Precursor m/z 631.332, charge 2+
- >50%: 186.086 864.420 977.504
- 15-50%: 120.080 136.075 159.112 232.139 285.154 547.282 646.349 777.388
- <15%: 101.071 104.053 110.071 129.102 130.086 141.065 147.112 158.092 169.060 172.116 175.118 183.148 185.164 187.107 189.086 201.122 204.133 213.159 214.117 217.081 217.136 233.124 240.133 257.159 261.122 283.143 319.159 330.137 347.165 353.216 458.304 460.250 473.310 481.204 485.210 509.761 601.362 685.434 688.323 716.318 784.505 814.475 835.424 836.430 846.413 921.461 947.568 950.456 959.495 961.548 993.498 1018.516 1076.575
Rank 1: ANVLSMVSIDGR, very high, 99%
Modified residues: none | Molecular formula: C52H92N16O18S | Theoretical neutral mass: 1260.6496 Da | Explained intensity: 70% | Bonds covered: 10 of 11 | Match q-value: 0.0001 | Protein match: Tol-Pal system protein TolB (tolB, Q9KR11) | Location: 418-429 | Species: Vibrio cholerae | Measured neutral mass: 1260.649 Da
Identified fragments:
104.053 immonium M
158.092 a2
159.112 internal VS-28
169.060 b2-17
175.118 y1
185.164 internal VL-28
186.086 b2
187.107 internal VS
201.122 internal LS
213.159 internal VL
214.117 internal NV
232.139 y2
257.159 a3
285.154 b3
330.137 y3-17
347.165 y3
460.250 y4
547.282 y5
646.349 y6
777.388 y7
846.413 y8-18
864.420 y8
959.495 y9-18
977.504 y9
1076.575 y10

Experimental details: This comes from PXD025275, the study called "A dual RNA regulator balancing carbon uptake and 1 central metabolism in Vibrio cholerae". Species: Vibrio cholerae O1 biovar El Tor str. N16961. Sample details: material: cell lysate immunoprecipitate; genotype: wild type with SPA-tagged vcdP over-expression plasmid; treatment: anti-FLAG pull-down; medium: LB; time: mid-log phase. For digestion, trypsin was used. Spectra from Q Exactive Plus, fragmentation method HCD.